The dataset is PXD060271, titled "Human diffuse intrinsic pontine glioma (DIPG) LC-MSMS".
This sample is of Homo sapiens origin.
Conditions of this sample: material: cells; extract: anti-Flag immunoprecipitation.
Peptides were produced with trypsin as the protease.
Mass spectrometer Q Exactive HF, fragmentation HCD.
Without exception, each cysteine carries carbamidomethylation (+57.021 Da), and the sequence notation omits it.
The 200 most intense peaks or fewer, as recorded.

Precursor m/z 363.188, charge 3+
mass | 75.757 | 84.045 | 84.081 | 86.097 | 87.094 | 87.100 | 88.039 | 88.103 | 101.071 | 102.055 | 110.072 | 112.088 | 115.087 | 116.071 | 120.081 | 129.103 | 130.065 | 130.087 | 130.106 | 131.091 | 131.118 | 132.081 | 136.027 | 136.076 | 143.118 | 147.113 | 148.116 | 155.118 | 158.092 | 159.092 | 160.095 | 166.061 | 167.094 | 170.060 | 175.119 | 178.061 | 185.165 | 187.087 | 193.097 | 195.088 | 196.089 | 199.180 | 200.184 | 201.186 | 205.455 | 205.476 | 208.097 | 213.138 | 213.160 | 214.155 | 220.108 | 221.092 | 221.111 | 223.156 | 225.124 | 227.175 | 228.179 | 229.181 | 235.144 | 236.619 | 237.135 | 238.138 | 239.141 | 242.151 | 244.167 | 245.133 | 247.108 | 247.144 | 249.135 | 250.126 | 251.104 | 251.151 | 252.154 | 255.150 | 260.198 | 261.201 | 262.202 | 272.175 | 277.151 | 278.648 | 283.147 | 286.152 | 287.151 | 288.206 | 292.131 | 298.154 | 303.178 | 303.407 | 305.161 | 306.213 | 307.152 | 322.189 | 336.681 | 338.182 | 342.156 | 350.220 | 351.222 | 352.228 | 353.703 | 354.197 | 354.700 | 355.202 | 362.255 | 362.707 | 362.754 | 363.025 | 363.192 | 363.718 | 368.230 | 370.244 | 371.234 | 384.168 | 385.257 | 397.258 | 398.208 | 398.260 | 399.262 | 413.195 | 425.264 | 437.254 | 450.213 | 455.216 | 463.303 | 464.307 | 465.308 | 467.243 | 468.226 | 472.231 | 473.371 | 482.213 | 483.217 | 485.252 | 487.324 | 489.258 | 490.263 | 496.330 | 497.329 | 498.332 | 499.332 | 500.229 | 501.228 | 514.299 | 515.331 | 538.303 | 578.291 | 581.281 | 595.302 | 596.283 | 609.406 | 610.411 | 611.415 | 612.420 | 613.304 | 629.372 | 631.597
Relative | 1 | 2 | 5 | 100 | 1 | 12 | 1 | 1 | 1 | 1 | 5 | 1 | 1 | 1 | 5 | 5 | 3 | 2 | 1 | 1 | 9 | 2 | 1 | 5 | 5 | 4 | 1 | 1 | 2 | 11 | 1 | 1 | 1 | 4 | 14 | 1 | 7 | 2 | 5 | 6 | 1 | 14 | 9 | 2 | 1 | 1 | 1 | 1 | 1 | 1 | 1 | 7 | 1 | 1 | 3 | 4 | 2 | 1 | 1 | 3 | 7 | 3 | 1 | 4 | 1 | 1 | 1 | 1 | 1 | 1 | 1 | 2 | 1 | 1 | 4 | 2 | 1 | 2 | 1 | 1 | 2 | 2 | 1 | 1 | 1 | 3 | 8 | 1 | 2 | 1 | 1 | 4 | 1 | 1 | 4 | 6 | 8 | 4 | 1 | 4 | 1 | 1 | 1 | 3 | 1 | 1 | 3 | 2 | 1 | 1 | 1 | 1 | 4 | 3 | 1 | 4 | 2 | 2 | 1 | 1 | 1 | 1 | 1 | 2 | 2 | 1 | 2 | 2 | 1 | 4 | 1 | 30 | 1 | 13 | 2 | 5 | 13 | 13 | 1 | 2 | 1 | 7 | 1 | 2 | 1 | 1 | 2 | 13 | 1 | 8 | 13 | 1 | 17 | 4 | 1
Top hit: GHFASVWQR, 99%
Backbone bonds with an ion: 7 of 8
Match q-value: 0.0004
Species: Homo sapiens
Neutral mass: 1086.542 Da
Order not shown by the fragments: G1-H2
What each peak is:
| m/z | ion |
|---|---|
| 175.119 | y1+ +R |
| 303.178 | y2+ +Q |
| 489.258 | y3+ +W |
| 245.133 | y3++ |
| 338.182 | y5++ +SV |
| 195.088 | b2+ +GH |
| 342.156 | b3+ +F |
| 413.195 | b4+ +A |
| 500.229 | b5+ +S |
| 158.092 | y1-NH3+ |
| 286.152 | y2-NH3+ |
| 472.231 | y3-NH3+ |
| 236.619 | y3-NH3++ |
| 482.213 | b5-H2O+ |
| 581.281 | b6-H2O+ |
| 167.094 | a2+ |
| 84.045 | immonium Q-NH3 |
| 101.071 | immonium Q |
| 110.072 | immonium H |
| 112.088 | immonium R-NH3 |
| 120.081 | immonium F |
| 159.092 | immonium W |
| 160.095 | immonium W M+1 |
| 196.089 | b2+ M+1 |
| 483.217 | b5-H2O+ M+1 |
| 490.263 | y3+ M+1 |
| 501.228 | b5+ M+1 |